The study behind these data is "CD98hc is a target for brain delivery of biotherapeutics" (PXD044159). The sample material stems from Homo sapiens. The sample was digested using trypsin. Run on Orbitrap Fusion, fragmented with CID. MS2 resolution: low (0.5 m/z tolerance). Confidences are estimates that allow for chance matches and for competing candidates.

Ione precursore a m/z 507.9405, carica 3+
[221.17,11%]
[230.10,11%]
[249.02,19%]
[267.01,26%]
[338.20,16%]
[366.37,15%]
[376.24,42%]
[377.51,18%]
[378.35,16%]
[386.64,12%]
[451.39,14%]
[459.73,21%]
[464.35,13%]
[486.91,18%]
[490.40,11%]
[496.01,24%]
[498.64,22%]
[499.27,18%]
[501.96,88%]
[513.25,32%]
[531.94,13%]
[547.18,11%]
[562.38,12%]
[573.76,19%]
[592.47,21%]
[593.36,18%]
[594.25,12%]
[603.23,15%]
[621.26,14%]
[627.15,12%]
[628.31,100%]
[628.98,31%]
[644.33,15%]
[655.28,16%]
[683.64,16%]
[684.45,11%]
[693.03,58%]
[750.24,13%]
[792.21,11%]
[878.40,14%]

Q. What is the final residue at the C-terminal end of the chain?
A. K (lysine).

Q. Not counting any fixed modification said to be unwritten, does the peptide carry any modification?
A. Yes. To be listed: a TMT 6/10/11-plex tag on K10.

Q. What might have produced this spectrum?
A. HELQLEQMHK(+229.16) [0.99]

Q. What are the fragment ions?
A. 249.02 = b2-H2O, 267.01 = b2, 376.24 = y1, 386.64 = y4(2+), 451.39 = y5(2+), 501.96 = parent-H2O(3+), 513.25 = y2, 573.76 = b9(2+), 603.23 = b5-H2O, 621.26 = b5, 628.31 = y8(2+), 644.33 = y3, 693.03 = y9(2+), 750.24 = b6, 878.40 = b7